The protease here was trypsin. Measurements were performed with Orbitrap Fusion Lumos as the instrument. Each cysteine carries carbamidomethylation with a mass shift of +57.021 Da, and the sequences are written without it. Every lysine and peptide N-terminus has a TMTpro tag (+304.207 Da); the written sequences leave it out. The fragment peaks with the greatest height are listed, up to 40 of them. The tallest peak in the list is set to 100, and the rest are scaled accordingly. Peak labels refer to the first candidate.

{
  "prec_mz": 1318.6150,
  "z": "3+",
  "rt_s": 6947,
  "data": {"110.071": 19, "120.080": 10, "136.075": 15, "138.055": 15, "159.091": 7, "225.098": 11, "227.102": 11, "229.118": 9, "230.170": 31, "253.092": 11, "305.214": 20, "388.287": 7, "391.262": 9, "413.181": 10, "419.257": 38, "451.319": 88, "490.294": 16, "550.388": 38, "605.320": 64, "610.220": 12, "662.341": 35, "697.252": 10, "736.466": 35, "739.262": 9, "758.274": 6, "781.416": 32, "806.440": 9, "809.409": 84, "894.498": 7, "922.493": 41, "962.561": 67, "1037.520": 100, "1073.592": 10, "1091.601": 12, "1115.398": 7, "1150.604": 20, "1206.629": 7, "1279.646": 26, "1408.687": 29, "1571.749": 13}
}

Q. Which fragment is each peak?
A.
- 110.071: imm(H)
- 120.080: imm(F)
- 136.075: imm(Y)
- 159.091: imm(W)
- 225.098: internal SH
- 227.102: internal EP
- 229.118: internal ID
- 253.092: internal HD
- 305.214: cleaved tag
- 391.262: a(1)
- 413.181: internal PEW
- 419.257: b(1)
- 451.319: y(1)
- 490.294: b(2)
- 550.388: y(2)
- 605.320: b(3)
- 662.341: b(4)
- 736.466: y(3)
- 781.416: a(5)
- 809.409: b(5)
- 894.498: a(6)
- 922.493: b(6)
- 962.561: y(5)
- 1037.520: b(7)
- 1073.592: y(6)-H2O
- 1091.601: y(6)
- 1150.604: b(8)
- 1206.629: y(7)
- 1279.646: b(9)
- 1408.687: b(10)
- 1571.749: b(11)

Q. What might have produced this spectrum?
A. NADGFIDLEEYIGDM(+15.99)YSHDGNADEPEWVK
Assignment confidence: 0.99

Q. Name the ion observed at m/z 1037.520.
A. m/z 1037.520 corresponds to b(7), i.e. the first 7 residues (NADGFID), charge 1+.

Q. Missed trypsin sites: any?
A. There are none.

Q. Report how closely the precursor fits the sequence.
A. From the calculated m/z, 1318.6151, an error of -0.1 ppm follows.

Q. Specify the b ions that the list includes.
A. b1, b2, b3, b4, b5, b6, b7, b8, b9, b10 and b11.